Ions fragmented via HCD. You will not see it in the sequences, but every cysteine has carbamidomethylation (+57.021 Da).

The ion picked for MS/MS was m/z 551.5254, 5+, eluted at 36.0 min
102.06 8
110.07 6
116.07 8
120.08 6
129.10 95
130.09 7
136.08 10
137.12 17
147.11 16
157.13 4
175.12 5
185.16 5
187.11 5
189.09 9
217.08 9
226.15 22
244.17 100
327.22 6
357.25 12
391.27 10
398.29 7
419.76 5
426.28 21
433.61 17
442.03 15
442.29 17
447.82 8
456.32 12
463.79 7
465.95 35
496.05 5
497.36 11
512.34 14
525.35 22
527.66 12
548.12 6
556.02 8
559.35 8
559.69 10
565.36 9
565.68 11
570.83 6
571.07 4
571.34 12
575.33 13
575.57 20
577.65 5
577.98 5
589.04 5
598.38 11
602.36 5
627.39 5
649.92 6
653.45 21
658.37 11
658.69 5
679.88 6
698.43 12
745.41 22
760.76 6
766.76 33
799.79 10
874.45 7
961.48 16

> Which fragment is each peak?
immonium E (102.06), y1-H2O (129.10), y1-NH3 (130.09), y1 (147.11), int(VS) (187.11), int(SE-CO) (189.09), int(SE) (217.08), y2-H2O (226.15), y2 (244.17), b3 (327.22), y3 (357.25), b7 2+ (391.27), a4 (398.29), b4 (426.28), b8 2+ (447.82), y4 (456.32), b12 3+ (465.95), a5 (497.36), b9 2+ (512.34), b5 (525.35), b14 3+ (527.66), p-NH3 5+ (548.12), b15 3+ (565.36), y5 (571.34), y16 3+ (577.65), y16 3+ isotope (577.98), b16 3+ (598.38), b17 3+ (627.39), b6 (653.45), y6 (658.37), y13 2+ (679.88), b12 2+ (698.43), y7 (745.41), b21 3+ (766.76), b22 3+ (799.79), y8 (874.45), y9 (961.48)

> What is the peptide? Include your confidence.
- RAVVVKKIETRDGKLVSESSDVLPK 99%

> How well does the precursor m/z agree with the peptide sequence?
Taking 551.5235 as the calculated m/z, the error equals +3.5 ppm.

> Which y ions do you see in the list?
y1, y2, y3, y4, y5, y6, y7, y8, y9, y13 and y16.